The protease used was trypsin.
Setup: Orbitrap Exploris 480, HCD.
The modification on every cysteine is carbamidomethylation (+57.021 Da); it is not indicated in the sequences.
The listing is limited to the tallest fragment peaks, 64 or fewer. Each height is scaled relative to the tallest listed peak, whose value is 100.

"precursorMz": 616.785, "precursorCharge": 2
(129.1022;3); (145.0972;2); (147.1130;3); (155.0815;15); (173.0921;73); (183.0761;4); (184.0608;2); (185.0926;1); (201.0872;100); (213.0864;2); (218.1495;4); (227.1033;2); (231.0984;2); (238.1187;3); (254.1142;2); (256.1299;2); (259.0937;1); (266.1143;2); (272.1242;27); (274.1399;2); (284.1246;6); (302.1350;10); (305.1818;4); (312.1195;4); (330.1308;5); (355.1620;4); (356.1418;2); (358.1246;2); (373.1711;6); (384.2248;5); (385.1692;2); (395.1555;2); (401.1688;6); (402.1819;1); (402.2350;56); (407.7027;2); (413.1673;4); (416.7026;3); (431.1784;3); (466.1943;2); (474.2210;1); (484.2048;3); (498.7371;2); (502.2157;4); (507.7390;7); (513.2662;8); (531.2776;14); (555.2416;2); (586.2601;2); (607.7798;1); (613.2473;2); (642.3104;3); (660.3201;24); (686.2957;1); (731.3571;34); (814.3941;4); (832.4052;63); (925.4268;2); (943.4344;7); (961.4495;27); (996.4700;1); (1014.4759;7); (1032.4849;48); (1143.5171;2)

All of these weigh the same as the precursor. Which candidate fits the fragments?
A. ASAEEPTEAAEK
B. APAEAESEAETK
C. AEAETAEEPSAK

C, peptide AEAETAEEPSAK. Tally of matched b and y ions: 2 for A, 1 for B and 15 for C.

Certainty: 99%
Peak labels: 129.1022 is y1-H2O | 147.1130 is y1 | 173.0921 is a2 | 183.0761 is b2-H2O | 185.0926 is int(PS) | 201.0872 is b2 | 213.0864 is int(ET-H2O) | 218.1495 is y2 | 227.1033 is int(EP) | 231.0984 is int(ET) | 238.1187 is int(PSA-H2O) | 254.1142 is b3-H2O | 256.1299 is int(PSA) | 259.0937 is int(EE) | 272.1242 is b3 | 284.1246 is int(AET-H2O) | 302.1350 is int(AET) | 305.1818 is y3 | 312.1195 is int(EAE-H2O) | 330.1308 is int(EAE) | 373.1711 is a4 | 384.2248 is y4-H2O | 385.1692 is int(EPSA) | 401.1688 is b4 | 402.2350 is y4 | 407.7027 is y8-H2O++ | 416.7026 is y8++ | 431.1784 is int(EAET) | 474.2210 is a5 | 484.2048 is b5-H2O | 502.2157 is b5 | 507.7390 is y10-H2O++ | 513.2662 is y5-H2O | 531.2776 is y5 | 555.2416 is b6-H2O | 607.7798 is prec-H2O++ | 642.3104 is y6-H2O | 660.3201 is y6 | 731.3571 is y7 | 814.3941 is y8-H2O | 832.4052 is y8 | 943.4344 is y9-H2O | 961.4495 is y9 | 1014.4759 is y10-H2O | 1032.4849 is y10 | 1143.5171 is y11-H2O